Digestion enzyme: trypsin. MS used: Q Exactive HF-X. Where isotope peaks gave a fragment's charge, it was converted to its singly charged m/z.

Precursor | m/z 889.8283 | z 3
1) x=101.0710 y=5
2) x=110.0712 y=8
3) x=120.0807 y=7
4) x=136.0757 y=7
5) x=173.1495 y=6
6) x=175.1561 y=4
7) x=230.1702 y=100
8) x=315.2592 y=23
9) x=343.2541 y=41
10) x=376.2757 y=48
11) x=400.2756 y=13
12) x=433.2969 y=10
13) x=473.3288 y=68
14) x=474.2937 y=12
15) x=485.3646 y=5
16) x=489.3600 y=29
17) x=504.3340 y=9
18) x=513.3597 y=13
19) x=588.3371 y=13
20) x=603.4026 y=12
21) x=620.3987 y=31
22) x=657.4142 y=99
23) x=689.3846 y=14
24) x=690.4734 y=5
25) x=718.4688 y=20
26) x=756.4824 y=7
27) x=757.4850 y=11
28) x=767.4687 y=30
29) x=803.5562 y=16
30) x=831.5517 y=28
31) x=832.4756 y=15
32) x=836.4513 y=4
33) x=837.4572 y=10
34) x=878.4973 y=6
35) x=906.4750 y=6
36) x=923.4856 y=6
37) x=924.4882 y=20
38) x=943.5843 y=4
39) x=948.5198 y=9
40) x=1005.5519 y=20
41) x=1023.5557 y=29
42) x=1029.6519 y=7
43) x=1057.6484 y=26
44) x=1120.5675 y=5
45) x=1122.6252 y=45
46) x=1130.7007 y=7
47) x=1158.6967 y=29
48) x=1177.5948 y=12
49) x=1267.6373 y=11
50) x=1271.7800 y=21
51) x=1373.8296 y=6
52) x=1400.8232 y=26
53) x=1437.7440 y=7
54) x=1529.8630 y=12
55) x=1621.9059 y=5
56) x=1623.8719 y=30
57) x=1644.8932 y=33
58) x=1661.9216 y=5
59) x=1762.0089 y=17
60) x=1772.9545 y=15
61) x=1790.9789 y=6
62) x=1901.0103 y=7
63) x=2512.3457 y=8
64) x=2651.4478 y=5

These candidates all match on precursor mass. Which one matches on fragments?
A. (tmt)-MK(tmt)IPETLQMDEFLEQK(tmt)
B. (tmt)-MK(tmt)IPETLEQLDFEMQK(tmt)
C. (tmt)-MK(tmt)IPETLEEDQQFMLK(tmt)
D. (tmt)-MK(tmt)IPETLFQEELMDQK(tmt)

The peptide is (tmt)-MK(tmt)IPETLEEDQQFMLK(tmt) (C).

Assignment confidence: 0.99
Peak assignments:
ion	m/z
y1	376.2757
y2	489.3600
y3	620.3987
y4	767.4687
b2	718.4688
b3	831.5517
b5	1057.6484
b6	1158.6967
b7	1271.7800
b8	1400.8232
b9	1529.8630
b10	1644.8932
b11	1772.9545
b12	1901.0103
y5-NH3	878.4973
a2	690.4734
a3	803.5562
a5	1029.6519
a6	1130.7007
Q immonium	101.0710
F immonium	120.0807
whole tag	230.1702